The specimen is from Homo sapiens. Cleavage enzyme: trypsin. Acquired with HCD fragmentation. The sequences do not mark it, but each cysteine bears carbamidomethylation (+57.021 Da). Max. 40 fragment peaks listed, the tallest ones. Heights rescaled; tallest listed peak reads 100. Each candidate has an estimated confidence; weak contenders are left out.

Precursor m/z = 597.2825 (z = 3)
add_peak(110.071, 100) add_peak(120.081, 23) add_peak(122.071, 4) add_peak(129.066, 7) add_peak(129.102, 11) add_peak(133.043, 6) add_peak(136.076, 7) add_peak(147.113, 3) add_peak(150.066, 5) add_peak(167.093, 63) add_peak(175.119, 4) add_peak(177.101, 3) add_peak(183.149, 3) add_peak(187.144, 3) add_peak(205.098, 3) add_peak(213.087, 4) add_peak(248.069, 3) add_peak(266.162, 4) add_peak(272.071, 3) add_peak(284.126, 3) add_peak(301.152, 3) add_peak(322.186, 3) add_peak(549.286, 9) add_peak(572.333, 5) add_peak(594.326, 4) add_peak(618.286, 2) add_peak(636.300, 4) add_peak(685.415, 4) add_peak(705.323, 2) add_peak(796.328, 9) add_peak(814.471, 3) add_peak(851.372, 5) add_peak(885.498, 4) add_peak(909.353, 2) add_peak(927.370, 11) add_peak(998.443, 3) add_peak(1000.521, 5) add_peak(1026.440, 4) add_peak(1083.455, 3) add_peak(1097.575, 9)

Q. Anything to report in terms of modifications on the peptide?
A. No, nothing to report.

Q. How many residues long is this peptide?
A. Its length is 15 residues.

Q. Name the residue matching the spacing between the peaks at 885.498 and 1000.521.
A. For a gap of 115.023, the match is aspartate (D), with residue mass 115.027.

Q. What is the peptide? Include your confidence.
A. ECQGFAPDAELHIFR, probability 0.99

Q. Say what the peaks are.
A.
mz,ion
110.071,immonium H
120.081,immonium F
133.043,immonium C(cam)
175.119,y1+
177.101,internal GF-CO
205.098,internal GF
213.087,internal PD
272.071,b2-H2O+
284.126,internal APD
322.186,y2+
549.286,y9++
572.333,y4+
685.415,y5+
814.471,y6+
885.498,y7+
1000.521,y8+
1097.575,y9+

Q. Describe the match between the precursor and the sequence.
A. The calculated value is m/z 597.2824, and the resulting error is +0.2 ppm.

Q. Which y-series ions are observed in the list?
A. y1, y2, y4, y5, y6, y7, y8 and y9.

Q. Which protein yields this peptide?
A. Membrane-bound transcription factor site-1 protease (MBTPS1, Q14703), residues 262 to 276.